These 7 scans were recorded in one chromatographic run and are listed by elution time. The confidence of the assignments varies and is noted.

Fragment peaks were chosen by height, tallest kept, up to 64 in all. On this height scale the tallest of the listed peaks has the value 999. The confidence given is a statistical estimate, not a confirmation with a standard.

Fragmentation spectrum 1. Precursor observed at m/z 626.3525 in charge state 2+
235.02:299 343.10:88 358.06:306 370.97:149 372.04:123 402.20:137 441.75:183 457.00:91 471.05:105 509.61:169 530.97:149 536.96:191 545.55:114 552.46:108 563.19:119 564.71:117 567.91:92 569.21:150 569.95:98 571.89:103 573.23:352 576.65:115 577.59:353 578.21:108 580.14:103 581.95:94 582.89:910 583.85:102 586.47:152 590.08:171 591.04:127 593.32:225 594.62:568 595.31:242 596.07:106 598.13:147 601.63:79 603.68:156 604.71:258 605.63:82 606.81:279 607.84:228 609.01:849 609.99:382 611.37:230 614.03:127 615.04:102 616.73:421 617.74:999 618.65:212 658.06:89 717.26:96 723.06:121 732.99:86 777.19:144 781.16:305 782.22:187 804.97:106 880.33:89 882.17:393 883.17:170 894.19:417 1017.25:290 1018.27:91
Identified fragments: 358.06 y3, 457.00 y4, 569.95 y5, 781.16 y7, 880.33 y8, 1017.25 y9, 577.59 y10^2, 235.02 b2, 471.05 b4, 567.91 b5, 894.19 b8, 777.19 b7-H2O, 782.22 y7 iso1, 1018.27 y9 iso1
Top hit: PHHVPNIVPNK - 99%

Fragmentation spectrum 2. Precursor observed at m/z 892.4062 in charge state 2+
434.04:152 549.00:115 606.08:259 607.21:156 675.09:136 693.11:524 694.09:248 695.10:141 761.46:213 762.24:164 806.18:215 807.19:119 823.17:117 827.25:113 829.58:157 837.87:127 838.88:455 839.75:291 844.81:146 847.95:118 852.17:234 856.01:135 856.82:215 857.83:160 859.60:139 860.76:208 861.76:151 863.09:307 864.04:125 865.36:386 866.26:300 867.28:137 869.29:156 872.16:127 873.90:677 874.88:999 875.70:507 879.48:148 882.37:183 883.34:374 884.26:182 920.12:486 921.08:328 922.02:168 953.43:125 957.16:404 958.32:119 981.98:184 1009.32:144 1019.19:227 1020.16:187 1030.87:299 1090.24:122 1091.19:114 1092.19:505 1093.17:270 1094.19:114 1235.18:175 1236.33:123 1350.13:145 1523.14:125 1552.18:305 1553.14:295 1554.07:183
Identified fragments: 434.04 y4, 549.00 y5, 606.08 y6, 693.11 y7, 806.18 y8, 920.12 y9, 1019.19 y10, 863.09 b8, 1090.24 b10, 675.09 y7-H2O, 694.09 y7 iso1, 807.19 y8 iso1, 864.04 b8 iso1, 921.08 y9 iso1, 1020.16 y10 iso1
Top hit: FLGDDSEVNLSGDGTEK selected as M+1 - 99%

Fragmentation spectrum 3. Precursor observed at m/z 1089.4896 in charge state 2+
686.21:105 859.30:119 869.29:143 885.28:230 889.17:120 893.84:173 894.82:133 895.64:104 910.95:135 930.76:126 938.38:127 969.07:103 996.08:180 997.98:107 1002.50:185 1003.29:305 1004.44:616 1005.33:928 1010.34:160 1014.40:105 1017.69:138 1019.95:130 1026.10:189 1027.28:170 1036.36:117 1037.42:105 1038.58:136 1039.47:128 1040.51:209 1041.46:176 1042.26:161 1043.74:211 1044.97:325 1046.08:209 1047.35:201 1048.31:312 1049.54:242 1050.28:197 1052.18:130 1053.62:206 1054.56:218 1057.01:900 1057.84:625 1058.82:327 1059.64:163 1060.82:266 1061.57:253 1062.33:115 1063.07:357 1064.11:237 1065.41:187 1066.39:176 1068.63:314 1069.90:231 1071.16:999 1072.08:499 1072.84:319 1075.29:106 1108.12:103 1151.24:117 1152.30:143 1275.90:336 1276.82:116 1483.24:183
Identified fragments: nothing assigned
Top hit: no peptide assigned

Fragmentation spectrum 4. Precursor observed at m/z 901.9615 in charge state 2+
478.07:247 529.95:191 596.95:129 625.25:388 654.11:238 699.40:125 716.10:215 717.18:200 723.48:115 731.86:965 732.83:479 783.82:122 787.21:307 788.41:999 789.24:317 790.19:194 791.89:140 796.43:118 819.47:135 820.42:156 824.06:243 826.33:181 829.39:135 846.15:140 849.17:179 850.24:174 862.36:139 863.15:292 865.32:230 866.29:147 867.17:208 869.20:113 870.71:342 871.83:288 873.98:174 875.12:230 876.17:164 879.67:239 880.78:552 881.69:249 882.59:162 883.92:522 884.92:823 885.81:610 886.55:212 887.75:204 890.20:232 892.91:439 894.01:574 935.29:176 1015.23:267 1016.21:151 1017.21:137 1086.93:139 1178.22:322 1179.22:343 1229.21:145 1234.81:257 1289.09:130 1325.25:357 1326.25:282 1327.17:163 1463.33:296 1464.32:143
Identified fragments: nothing assigned
Top hit: unidentified

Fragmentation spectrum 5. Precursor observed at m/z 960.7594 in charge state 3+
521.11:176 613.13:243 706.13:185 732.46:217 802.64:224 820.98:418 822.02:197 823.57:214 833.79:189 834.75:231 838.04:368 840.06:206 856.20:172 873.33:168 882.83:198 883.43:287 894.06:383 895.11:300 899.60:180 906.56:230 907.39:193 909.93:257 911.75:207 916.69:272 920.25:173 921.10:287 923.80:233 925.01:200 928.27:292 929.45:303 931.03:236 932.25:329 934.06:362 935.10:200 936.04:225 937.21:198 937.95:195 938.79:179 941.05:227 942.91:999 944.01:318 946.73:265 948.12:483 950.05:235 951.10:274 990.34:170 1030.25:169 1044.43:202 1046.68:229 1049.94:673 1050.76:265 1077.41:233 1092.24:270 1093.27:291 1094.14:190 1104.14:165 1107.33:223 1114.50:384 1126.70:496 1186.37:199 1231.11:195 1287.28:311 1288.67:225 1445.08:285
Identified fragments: 521.11 y5, 706.13 y7, 820.98 y8, 934.06 y9, 1092.24 y11, 883.43 y17^2, 1186.37 y23^2, 838.04 b16^2, 894.06 b17^2, 937.95 b18^2, 822.02 y8 iso1, 935.10 y9 iso1
Top hit: GFGFVTM[+15.9949]ASEAEMNDAISALDGQTMGGR selected as M+1 - 80%

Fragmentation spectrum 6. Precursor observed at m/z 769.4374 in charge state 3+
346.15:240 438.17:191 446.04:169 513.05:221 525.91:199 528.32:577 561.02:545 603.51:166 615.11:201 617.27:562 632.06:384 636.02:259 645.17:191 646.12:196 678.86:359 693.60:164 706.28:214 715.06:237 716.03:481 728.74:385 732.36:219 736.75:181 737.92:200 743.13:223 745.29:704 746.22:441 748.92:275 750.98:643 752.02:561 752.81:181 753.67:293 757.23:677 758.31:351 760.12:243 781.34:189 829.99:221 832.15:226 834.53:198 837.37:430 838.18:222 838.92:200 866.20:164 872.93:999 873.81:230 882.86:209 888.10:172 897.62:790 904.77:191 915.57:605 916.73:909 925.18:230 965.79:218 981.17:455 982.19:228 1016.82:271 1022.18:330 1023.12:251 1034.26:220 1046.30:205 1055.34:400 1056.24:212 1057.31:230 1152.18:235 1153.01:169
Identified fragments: 346.15 y3, 1055.34 y10, 528.32 y10^2, 678.86 y13^2, 728.74 y14^2, 897.62 y18^2, 981.17 b21^2, 1016.82 b22^2, 706.28 b8-NH3, 834.53 b10-NH3, 866.20 b19-H2O^2, 915.57 b20-H2O^2, 1056.24 y10 iso1
Top hit: GIGN[+0.9840]GLPLGAVVTTPEIASVLAQK - 80%

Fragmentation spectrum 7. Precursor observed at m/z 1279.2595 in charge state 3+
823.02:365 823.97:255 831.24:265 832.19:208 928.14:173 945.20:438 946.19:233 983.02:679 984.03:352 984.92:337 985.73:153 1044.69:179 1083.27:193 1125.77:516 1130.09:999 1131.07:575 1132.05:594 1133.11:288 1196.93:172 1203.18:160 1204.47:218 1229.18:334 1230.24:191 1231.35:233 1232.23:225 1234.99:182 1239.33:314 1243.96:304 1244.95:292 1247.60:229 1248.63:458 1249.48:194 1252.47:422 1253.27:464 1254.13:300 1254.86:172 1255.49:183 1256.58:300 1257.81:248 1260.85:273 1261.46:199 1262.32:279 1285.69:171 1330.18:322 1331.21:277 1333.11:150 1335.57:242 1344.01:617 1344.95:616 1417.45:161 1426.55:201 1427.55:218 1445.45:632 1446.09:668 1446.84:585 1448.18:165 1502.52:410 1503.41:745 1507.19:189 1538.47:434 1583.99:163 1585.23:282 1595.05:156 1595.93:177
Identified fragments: 823.02 y7, 983.02 y8, 1130.09 y9, 1229.18 y10, 1330.18 y11, 1044.69 y19^2, 1125.77 y20^2, 1239.33 y22^2, 1445.45 y26^2, 1502.52 y27^2, 1538.47 y28^2, 831.24 b8, 945.20 b9, 1253.27 b24^2, 1426.55 b27^2, 1243.96 b24-H2O^2, 1344.01 b26-H2O^2, 1417.45 b27-H2O^2, 946.19 b9 iso1, 984.03 y8 iso1, 1131.07 y9 iso1, 1230.24 y10 iso1, 1331.21 y11 iso1
Top hit: VFADTLLANPDAENIYTSNVEGGLTVFC[+57.0215]PMDDAM[+15.9949]K selected as M+1 - 45%; or VFADTLLANPDAENIYTSNVEGGLTVFC[+57.0215]PM[+15.9949]DDAMK selected as M+1 - 45%

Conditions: Protein digestion was performed with trypsin. Precursor fragmentation: CID. Expect fragment mass errors of up to 0.5 m/z.